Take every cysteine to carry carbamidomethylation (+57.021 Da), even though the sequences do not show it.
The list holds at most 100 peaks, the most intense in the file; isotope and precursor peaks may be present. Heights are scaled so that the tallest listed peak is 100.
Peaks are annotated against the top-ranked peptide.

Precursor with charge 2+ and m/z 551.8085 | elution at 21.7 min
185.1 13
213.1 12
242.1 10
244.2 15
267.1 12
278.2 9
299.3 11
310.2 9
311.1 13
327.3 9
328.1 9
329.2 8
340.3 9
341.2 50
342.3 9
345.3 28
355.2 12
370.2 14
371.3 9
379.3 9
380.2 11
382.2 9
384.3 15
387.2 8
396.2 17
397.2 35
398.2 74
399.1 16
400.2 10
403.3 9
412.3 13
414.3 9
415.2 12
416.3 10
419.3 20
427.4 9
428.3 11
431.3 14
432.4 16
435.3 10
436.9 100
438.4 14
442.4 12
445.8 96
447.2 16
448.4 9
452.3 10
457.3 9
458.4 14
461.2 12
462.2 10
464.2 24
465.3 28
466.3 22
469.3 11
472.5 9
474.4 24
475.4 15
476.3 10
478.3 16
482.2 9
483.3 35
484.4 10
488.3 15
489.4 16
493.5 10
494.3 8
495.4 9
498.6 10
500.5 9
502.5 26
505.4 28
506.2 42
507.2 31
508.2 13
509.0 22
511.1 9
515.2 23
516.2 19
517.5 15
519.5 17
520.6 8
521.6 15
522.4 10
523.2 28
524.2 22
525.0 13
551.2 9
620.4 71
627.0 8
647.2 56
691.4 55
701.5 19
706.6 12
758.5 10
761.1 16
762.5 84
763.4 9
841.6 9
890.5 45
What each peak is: 445.8 [y_9(2+)], 762.5 [y_8], 620.4 [y_6], 691.4 [y_7], 341.2 [b_3], 890.5 [y_9], 483.3 [b_5], 345.3 [y_3], 465.3 [b_5-H2O], 244.2 [y_2], 384.3 [a_4], 412.3 [b_4], 185.1 [a_2], 213.1 [b_2], 428.3 [y_4-H2O], 484.4 [b_5 isotope], 763.4 [y_8 isotope]
Likeliest peptide: VLQAASSTTPK, 99%
Mass error: -0.5 ppm
Intensity explained: 31%
Bond coverage: 6 of 10
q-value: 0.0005
From protein: Translation initiation factor (TCDM_05157, V5AZD7)
Protein positions: 317-327
Neutral mass: 1101.602 Da
Residues the ladder does not order: V1-L2, S6-T8, P10-K11

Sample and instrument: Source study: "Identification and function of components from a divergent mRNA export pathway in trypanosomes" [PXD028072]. Species sampled: Trypanosoma cruzi Dm28c. Conditions of this sample: strain: Dm28c; genotype: wild type. The proteins were cleaved with trypsin. Data acquired on LTQ Orbitrap XL ETD. The fragment scans are low resolution (about ±0.5 m/z).